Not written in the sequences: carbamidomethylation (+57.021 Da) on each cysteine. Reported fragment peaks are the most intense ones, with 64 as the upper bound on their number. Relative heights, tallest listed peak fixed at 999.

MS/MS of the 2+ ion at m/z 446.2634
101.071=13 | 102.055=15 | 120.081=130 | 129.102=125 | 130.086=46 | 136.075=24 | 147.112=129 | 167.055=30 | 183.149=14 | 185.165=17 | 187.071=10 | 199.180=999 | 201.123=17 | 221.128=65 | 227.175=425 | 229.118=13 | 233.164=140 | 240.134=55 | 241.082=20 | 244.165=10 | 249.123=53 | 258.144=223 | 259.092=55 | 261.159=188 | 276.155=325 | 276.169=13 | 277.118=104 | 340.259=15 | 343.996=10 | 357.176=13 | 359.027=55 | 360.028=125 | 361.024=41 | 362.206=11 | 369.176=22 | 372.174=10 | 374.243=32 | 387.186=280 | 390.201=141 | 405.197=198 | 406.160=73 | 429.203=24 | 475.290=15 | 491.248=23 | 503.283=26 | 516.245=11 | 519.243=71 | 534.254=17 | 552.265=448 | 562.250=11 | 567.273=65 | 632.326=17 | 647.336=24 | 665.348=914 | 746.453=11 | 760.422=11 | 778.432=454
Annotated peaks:
ion	m/z
y1 +K	147.112
y2 +E	276.155
y3 +E	405.197
y5 +FL	665.348
y6 +I	778.432
b2 +II	227.175
b3 +F	374.243
y1-H2O	129.102
y1-NH3	130.086
y2-H2O	258.144
y3-H2O	387.186
y5-H2O	647.336
y6-H2O	760.422
a2	199.180
int IF-CO	233.164
int EE-H2O	241.082
int EE	259.092
int IF	261.159
int LEE	372.174
int FLE	390.201
int IFLE	503.283
int FLEE	519.243
imm E	102.055
imm F	120.081
Hits:
1. IIFLEEK: 50%
2. ILLFEEK: 40%
The fragments do not clearly separate these candidates.
Measured neutral mass: 890.512 Da

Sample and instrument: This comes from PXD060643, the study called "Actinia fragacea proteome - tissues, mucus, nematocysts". organism=Actinia fragacea. Sample details: extract: SDT buffer protein extract, trypsin digest. The protease used was trypsin. These spectra were measured on Q Exactive HF.